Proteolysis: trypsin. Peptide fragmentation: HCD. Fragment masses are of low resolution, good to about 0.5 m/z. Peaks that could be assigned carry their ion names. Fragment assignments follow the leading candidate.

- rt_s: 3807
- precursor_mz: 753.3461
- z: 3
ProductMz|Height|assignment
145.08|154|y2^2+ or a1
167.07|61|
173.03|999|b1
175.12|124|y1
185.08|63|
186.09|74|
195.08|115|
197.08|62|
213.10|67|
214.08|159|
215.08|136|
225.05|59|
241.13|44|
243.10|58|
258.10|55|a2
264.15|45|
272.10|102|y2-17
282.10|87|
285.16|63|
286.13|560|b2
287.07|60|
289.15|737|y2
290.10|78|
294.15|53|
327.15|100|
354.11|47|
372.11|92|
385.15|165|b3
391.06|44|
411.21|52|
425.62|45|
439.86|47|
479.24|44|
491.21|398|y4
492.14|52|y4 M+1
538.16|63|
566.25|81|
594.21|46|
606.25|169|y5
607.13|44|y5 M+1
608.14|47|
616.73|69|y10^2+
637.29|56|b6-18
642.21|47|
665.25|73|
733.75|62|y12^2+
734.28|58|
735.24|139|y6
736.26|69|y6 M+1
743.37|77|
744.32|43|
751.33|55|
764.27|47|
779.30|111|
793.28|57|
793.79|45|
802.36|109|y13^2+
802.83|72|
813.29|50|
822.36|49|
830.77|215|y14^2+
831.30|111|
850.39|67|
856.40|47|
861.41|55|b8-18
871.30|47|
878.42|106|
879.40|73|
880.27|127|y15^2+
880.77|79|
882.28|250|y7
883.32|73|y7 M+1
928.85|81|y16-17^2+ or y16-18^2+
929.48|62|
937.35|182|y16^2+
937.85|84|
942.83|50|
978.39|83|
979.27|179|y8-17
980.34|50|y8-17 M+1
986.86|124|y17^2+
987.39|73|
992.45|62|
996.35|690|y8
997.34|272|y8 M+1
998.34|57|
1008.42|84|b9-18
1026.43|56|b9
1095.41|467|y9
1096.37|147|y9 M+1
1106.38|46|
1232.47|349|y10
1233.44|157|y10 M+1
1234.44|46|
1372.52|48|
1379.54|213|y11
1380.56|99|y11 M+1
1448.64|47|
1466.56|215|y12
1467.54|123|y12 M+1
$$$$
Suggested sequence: [Carbamyl]-EIVNVGHSFHVNFEDSDNR (confidence 0.90)
Mods: carbamylation on the N-terminus
Molecular formula: C96H140N30O34
Calculated monoisotopic mass: 2257.0148 Da
Precursor error: +0.7 ppm
Bonds covered: 17 of 18
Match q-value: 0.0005
Stretches of unproven order: S16-D17